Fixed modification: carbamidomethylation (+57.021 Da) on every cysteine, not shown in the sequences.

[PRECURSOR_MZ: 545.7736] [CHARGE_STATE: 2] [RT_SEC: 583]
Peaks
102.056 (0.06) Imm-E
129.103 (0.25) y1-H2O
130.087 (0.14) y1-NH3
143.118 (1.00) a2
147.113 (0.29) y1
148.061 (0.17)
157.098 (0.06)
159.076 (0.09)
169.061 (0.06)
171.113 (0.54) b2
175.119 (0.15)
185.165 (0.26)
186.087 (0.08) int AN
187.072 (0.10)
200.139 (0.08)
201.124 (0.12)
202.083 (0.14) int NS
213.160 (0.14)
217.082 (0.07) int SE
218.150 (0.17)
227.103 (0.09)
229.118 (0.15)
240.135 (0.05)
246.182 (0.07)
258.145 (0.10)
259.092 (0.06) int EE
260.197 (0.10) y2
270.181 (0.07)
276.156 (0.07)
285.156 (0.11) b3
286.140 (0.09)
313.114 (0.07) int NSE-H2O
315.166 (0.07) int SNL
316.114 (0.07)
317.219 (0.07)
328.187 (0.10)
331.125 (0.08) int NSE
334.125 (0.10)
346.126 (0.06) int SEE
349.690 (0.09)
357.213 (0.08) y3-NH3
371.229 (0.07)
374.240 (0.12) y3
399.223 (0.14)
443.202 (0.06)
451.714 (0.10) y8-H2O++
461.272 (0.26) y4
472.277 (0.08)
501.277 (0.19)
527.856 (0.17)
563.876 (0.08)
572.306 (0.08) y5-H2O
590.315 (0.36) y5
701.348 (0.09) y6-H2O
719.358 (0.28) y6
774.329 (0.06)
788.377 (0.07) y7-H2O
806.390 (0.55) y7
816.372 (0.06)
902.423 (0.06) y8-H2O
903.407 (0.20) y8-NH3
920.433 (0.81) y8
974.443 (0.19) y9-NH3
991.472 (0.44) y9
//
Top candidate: VANSEESNLK (0.99)
Modifications: none
Elemental formula: C44H75N13O19
Precursor error: +2.2 ppm
Matched intensity: 66%
Bonds covered: 9 of 9
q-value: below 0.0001
Stretches of unproven order: none

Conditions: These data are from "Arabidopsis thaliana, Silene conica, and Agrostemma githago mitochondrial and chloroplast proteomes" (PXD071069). The sample: organism: Arabidopsis thaliana; strain: Col-0; material: purified chloroplasts from rosette leaves; time: about 9 weeks after sowing; medium: potting mix, short day (10 h light); extract: PreOmics iST lysis, S-trap tryptic digest. The peptides result from digestion with trypsin. Fragmentation: HCD; instrument: Q Exactive HF.